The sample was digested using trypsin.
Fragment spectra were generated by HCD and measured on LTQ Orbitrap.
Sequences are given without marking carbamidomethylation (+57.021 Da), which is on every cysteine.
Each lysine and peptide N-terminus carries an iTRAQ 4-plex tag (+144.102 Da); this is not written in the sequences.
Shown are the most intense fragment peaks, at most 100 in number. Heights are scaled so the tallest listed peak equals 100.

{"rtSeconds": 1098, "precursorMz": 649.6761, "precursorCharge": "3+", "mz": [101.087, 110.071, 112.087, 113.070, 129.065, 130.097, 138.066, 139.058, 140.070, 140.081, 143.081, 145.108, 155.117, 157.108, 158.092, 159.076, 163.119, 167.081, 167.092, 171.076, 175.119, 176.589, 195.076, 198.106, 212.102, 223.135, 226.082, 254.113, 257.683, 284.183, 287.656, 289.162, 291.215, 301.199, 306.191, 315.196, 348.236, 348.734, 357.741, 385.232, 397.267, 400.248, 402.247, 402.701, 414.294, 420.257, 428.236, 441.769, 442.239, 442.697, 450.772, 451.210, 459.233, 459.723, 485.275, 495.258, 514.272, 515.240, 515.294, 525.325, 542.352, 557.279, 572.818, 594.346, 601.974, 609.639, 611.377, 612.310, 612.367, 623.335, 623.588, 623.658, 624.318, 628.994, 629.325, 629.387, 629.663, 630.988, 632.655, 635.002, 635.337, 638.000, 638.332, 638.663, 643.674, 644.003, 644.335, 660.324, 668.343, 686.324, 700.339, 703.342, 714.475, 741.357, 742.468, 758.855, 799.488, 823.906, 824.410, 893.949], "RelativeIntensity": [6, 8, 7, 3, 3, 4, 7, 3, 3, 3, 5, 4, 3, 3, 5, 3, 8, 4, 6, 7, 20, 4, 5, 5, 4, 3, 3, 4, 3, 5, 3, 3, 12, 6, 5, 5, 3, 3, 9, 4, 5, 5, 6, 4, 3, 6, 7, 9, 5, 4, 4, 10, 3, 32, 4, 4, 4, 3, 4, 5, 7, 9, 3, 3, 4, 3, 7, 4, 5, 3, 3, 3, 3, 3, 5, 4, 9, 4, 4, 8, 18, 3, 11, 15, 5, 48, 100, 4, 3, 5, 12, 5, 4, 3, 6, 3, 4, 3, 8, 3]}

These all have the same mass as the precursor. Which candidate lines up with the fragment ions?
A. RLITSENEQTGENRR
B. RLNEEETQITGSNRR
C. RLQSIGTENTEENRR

Final answer: C, RLQSIGTENTEENRR.

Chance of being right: 99%
Identified fragments: y1 175.12, y3++ 223.14, y4++ 287.66, y5 703.34, y6++ 402.70, y7++ 459.72, y14++ 823.91, b2 414.29, b3 542.35, b4 629.39, b4++ 315.20, b5 742.47, b6 799.49, b6++ 400.25, b7++ 450.77, b8++ 515.29, y1-H2O 157.11, y1-NH3 158.09, y3-NH3 428.24, y4-NH3 557.28, y5-NH3 686.32, y7-NH3++ 451.21, y8-H2O++ 515.24, y13-NH3++ 758.86, b2-NH3 397.27, b3-NH3 525.33, b4-H2O 611.38, b4-H2O++ 306.19, b7-H2O++ 441.77, a5 714.48, precursor-H2O+++ 643.67, precursor-NH3+++ 644.00, imm. R-NH3 112.09, whole tag 145.11, precursor-NH3+++ iso1 644.34